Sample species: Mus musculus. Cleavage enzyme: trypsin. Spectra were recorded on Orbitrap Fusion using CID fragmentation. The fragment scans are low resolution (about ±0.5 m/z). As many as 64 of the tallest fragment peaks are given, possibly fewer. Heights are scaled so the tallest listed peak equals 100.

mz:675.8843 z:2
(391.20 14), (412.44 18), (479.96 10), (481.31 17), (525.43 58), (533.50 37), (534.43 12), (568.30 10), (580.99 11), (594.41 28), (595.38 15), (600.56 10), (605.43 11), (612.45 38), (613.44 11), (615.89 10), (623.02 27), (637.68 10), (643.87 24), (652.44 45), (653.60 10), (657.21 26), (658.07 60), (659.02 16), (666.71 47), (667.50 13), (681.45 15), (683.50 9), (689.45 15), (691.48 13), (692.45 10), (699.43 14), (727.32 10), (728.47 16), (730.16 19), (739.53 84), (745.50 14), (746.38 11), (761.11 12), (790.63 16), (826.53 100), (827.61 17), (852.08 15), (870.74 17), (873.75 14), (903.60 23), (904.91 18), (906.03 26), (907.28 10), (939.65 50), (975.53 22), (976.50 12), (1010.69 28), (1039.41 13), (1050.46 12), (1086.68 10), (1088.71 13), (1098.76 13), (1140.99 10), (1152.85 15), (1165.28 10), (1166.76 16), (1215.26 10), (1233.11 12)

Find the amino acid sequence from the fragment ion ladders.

The precursor at m/z 675.8843, charge 2+, has a neutral mass of 1349.754 Da.

The y ladder begins at 19.018 (water plus a proton) and is read from the C-terminus:
y ion 652.44: +633.42 = an unread stretch
y ion 739.53: +87.09 = S
y ion 826.53: +87.00 = S
y ion 939.65: +113.12 = L/I
y ion 1010.69: +71.04 = A
y ion 1152.85: +142.16 = a mass that would fit A + A
From: last y ion; to: whole peptide (MH+); difference: 197.91 = a mass that would fit P + T, or V + V

For the b series, read from the N-terminus and start from a proton (1.007):
b ion 412.44: +411.43 = an unread stretch
b ion 525.43: +112.99 = L/I
b ion 612.45: +87.02 = S
b ion 699.43: +86.98 = S
b ion 1166.76: +467.33 = an unread stretch
What is left from the last b ion to MH+ less water: 165.99 = an unread stretch

Putting the steps together: (197.91 Da)(142.16 Da)ALSS(467.33 Da)(165.99 Da). This is not a full sequence. Any L could be I.

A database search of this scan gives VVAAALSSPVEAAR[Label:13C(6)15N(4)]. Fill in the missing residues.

Gap 197.91 -> VV (198.137)
Gap 142.16 -> AA (142.074)
Gap 467.33 -> PVEAA (467.238)
Gap 165.99 -> R[Label:13C(6)15N(4)] (166.109)
Total: 1349.754 Da calculated, 1349.754 Da from the precursor.

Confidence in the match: 99%
Annotated peaks:
  652.44 y6
  739.53 y7
  826.53 y8
  939.65 y9
  1010.69 y10
  1152.85 y12
  412.44 b5
  525.43 b6
  612.45 b7
  699.43 b8
  1166.76 b13
  594.41 b7-H2O
  681.45 b8-H2O
  666.71 precursor-H2O(2+)
  613.44 b7 isotope
  653.60 y6 isotope
  827.61 y8 isotope